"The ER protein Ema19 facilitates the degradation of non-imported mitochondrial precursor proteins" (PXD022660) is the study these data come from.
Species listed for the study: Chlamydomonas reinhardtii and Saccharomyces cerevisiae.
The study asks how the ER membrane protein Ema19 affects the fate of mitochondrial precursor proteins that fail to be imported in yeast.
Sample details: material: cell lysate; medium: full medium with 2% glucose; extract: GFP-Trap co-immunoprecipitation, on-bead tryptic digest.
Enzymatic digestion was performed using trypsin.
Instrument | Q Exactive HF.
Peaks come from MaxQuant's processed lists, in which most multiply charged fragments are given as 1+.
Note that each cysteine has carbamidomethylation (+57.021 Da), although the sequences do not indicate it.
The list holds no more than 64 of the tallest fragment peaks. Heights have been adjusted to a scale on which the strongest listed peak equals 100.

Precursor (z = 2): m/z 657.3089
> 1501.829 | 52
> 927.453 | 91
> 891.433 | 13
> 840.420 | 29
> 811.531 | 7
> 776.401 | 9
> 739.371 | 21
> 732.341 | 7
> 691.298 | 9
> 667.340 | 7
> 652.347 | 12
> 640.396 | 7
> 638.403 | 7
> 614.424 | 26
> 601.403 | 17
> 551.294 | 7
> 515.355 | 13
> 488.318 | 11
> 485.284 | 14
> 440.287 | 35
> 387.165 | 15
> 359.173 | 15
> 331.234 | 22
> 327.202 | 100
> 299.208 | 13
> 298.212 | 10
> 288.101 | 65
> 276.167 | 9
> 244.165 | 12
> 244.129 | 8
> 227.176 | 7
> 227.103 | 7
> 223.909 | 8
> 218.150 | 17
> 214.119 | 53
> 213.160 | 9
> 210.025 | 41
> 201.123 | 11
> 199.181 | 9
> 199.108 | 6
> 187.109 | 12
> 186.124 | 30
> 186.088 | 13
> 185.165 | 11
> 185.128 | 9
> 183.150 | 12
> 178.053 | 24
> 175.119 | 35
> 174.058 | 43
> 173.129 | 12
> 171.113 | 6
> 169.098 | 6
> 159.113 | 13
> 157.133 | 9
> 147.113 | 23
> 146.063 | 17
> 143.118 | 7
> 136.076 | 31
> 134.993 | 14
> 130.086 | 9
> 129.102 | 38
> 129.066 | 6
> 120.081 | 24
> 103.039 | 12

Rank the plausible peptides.
[Acetyl]-MNVSTSTFQTR 0.99

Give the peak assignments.
y8 (927.453), b2 (288.101), b1 (174.058), y1 (175.119), y7 (840.420), Imm-F (120.081), y6 (739.371), a1 (146.063), a3 (359.173), b3 (387.165), y5 (652.347), y2 (276.167), y4 (551.294)

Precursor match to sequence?
Referenced to the computed m/z of 657.3114, the error is -3.7 ppm.

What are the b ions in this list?
b1, b2 and b3.

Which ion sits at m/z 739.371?
m/z: 739.371 | Ion: y6 | Description: the last 6 residues (STFQTR), charge 1+